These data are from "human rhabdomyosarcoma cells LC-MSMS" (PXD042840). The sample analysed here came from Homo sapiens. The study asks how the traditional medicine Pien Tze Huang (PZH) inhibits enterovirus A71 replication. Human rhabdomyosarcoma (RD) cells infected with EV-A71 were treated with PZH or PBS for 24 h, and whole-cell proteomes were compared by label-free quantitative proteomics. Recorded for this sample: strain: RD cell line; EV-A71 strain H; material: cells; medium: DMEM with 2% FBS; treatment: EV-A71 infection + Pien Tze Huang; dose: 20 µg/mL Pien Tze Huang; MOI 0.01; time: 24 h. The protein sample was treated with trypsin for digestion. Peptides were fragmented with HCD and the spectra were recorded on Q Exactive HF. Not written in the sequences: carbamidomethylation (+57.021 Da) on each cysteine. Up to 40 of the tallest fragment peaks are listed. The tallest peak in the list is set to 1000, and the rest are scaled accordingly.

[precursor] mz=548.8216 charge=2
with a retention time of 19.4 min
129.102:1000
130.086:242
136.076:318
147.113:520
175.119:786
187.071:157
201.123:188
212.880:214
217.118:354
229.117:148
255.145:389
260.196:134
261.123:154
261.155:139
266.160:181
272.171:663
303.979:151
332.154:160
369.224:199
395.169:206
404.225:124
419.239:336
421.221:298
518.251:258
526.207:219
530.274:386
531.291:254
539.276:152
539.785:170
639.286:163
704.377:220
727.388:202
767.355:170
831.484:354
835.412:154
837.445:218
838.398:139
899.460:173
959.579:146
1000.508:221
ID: HKLESELIK
Estimated confidence: almost certain
Monoisotopic mass: 1095.6288 Da | Precursor error: -0.1 ppm | Share of listed intensity explained: 26% | Bond coverage: 4 of 8 | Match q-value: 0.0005 | From protein: Prolyl 3-hydroxylase 2 (P3H2, Q8IVL5) | Location: 375-383 | Measured neutral mass: 1095.629 Da
Labelled peaks: 147.113 (y1 +K) | 260.196 (y2 +I) | 831.484 (y7) | 959.579 (y8 +K) | 266.160 (b2 +HK) | 837.445 (b7) | 129.102 (y1-H2O) | 130.086 (y1-NH3)
Likely also present: DAAHMLQANK (2+), giving 187.071 (b2) | 261.155 (y2) | 395.169 (b4) | 526.207 (b5) | 639.286 (b6) | 704.377 (y6) | 767.355 (b7)